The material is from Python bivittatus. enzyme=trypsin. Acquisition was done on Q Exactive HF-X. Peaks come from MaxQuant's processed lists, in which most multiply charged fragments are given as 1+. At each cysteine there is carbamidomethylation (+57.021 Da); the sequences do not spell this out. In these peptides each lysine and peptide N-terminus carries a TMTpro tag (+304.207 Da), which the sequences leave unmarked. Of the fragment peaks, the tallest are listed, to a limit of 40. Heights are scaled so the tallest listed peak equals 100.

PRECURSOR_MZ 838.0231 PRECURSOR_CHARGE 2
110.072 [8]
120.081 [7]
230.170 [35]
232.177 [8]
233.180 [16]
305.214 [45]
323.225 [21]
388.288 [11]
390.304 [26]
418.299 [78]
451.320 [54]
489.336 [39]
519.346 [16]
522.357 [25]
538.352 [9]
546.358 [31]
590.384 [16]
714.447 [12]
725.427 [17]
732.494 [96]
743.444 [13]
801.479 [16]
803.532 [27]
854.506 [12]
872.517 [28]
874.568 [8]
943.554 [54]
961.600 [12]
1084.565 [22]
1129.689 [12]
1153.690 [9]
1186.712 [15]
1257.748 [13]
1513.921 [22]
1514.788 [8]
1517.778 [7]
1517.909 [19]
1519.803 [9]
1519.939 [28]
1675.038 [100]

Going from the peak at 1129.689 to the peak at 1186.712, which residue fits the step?
Gap: 57.023 | Match: glycine (G) | Residue mass: 57.021

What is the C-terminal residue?
Lysine, written K.

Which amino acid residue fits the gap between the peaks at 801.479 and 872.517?
The observed gap, 71.038, agrees with the residue mass of alanine (A), 71.037.

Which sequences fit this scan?
LAGPASAAPLAK - 99%

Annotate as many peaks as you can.
451.320 y1; 522.357 y2; 732.494 y4; 803.532 y5; 874.568 y6; 961.600 y7; 1129.689 y9; 1186.712 y10; 1257.748 y11; 418.299 b1; 489.336 b2; 546.358 b3; 714.447 b5; 801.479 b6; 872.517 b7; 943.554 b8; 1153.690 b10; 854.506 b7-H2O; 390.304 a1; 1675.038 p; 305.214 intact tag

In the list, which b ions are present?
b1, b2, b3, b5, b6, b7, b8 and b10.

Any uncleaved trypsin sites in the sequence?
The peptide contains none.